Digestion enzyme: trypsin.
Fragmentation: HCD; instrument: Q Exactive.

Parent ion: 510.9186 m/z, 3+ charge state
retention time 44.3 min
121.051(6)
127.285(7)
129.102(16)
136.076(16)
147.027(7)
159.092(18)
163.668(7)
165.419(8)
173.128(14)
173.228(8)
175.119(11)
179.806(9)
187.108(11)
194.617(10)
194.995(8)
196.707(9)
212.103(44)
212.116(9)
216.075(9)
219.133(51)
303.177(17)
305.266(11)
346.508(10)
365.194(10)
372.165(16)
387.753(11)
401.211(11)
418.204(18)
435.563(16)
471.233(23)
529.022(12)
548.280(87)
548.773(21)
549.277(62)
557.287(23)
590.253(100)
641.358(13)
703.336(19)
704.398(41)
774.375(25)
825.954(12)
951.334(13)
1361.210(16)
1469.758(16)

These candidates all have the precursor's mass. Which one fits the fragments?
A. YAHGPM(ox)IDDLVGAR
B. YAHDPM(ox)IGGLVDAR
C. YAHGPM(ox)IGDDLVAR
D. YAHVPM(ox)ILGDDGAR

Option D.

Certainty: 99%
Fragment matches: [(175.119, "y1"), (303.177, "y3"), (418.204, "y4"), (590.253, "y6"), (703.336, "y7"), (372.165, "b3"), (471.233, "b4"), (136.076, "Y immonium")]